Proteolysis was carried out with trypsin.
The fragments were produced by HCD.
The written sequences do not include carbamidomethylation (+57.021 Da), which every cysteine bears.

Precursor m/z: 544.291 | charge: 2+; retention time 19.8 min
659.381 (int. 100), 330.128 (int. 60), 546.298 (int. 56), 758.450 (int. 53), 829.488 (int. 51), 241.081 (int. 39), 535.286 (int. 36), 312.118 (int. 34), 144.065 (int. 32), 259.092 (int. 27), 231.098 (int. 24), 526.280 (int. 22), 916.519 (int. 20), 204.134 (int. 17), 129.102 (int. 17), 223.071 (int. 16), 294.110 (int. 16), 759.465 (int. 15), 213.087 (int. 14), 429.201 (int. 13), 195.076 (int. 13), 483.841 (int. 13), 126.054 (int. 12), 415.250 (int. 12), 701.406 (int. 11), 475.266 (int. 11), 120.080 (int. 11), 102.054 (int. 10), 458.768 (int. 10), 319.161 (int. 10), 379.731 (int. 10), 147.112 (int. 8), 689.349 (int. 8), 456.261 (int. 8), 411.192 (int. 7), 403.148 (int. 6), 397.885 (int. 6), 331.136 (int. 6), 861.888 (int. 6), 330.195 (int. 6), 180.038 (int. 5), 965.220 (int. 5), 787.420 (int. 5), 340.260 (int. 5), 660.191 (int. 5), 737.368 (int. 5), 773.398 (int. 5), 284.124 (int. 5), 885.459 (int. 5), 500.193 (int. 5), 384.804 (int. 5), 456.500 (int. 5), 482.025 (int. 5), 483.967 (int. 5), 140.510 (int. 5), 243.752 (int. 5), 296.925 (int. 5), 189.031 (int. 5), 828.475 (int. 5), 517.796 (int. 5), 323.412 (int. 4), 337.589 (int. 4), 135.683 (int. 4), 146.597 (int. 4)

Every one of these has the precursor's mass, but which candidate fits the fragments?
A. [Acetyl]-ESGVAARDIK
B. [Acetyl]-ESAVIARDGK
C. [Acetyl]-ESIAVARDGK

(B)

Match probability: 0.99
Fragment annotation:
y1 147.112
y2 204.134
y3 319.161
y4 475.266
y5 546.298
y6 659.381
y6(2+) 330.195
y7 758.450
y7(2+) 379.731
y8 829.488
y8(2+) 415.250
y9 916.519
y9(2+) 458.768
b2 259.092
b3 330.128
b4 429.201
y1-H2O 129.102
b2-H2O 241.081
b3-H2O 312.118
b4-H2O 411.192
a1 144.065
a2 231.098
prec-H2O(2+) 535.286
immonium E 102.054